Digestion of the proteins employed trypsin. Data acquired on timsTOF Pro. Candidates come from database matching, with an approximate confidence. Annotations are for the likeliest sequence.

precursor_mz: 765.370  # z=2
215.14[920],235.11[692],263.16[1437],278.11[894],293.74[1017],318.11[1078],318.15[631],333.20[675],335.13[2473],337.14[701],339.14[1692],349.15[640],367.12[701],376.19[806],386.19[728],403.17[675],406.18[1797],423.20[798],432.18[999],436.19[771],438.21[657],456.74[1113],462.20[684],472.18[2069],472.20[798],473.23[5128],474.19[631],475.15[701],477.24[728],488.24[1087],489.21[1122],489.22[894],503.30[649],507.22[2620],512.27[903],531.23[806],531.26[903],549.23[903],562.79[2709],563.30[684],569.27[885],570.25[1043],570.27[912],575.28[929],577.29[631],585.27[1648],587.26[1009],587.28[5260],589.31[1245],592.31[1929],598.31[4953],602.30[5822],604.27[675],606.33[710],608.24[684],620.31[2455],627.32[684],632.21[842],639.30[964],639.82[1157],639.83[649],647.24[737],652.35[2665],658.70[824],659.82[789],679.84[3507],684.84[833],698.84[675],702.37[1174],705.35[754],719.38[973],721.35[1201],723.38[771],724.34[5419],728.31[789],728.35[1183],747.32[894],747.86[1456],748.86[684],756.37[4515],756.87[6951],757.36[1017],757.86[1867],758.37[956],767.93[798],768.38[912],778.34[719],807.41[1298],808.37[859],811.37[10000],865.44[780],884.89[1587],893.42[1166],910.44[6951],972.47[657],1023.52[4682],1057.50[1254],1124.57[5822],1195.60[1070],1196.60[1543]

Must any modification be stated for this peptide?
The answer is no.

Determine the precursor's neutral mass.
Taking the proton mass 1.00728 off the m/z and then multiplying by 2 gives 1528.725 Da.

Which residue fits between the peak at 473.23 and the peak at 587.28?
The spacing of 114.05 matches asparagine (N), whose residue mass is 114.04.

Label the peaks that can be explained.
376.19 (y4), 473.23 (y5), 587.28 (y6), 724.34 (y7), 811.37 (y8), 910.44 (y9), 1023.52 (y10), 512.27 (y10^2+), 1124.57 (y11), 562.79 (y11^2+), 1195.60 (y12), 598.31 (y12^2+), 679.84 (y13^2+), 335.13 (b3), 406.18 (b4), 507.22 (b5), 620.31 (b6), 719.38 (b7), 1057.50 (b10), 569.27 (y6-18), 570.25 (y6-17), 893.42 (y9-17), 589.31 (y12-18^2+), 728.35 (y14-17^2+), 318.11 (b3-17), 489.21 (b5-18), 602.30 (b6-18), 756.37 (prec-18^2+), 756.87 (prec-17^2+), 235.11 (internal YA), 278.11 (internal NY), 339.14 (internal SHN), 349.15 (internal NYA), 438.21 (internal VSHN), 1196.60 (y12 isotope)

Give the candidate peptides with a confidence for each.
{"GNYATIVSHNPDGGK": "confident, 99%"}

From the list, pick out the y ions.
y4, y5, y6, y7, y8, y9, y10, y11, y12 and y13.